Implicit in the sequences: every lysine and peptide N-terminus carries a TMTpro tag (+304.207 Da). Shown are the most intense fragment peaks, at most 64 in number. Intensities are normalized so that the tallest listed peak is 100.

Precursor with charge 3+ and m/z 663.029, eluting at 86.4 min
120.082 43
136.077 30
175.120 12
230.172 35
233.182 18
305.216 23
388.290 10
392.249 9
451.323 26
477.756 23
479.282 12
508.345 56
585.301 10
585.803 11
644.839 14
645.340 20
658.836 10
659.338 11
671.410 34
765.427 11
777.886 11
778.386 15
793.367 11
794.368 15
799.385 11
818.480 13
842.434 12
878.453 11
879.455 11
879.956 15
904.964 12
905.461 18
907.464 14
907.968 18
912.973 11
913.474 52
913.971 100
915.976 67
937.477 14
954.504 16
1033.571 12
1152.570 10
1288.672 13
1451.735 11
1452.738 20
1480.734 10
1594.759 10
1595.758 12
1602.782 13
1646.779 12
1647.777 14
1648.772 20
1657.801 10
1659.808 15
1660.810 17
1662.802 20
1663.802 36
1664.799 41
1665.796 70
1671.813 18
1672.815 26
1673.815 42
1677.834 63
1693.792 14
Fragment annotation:
| m/z | ion |
|---|---|
| 451.323 | y(1) +K |
| 508.345 | y(2) +G |
| 671.410 | y(3) +Y |
| 818.480 | y(4) +F |
| 1033.571 | y(6) +TN |
| 392.249 | b(1) +S |
| 479.282 | b(2) +S |
| 954.504 | b(6) |
| 477.756 | b(6)++ |
| 585.301 | b(8)++ +TN |
| 658.836 | b(9)++ +F |
| 765.427 | b(4)-NH3 |
| 937.477 | b(6)-NH3 |
| 1152.570 | b(8)-NH3 |
| 120.082 | imm. F |
| 136.077 | imm. Y |
| 305.216 | whole tag |
| 585.803 | b(8)++ M+1 |
| 659.338 | b(9)++ M+1 |
Best match: SSFRGDTNFYGK (very strong, 99%)
PTMs: only the fixed ones; Intensity explained: 27%; Cleavages seen: 7 of 11; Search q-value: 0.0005; Protein match: Methylmalonate-semialdehyde/malonate-semialdehyde dehydrogenase [acylating], mitochondrial (Aldh6a1, Q9EQ20); Protein positions: 489-500; Observed mass: 1986.065 Da

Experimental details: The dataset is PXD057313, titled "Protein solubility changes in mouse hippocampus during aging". Biological source: Mus musculus. Conditions of this sample: run type: fraction series; material: hippocampus; fraction: 9. Protease used: trypsin. Instrument and fragmentation method: Orbitrap Exploris 480, HCD.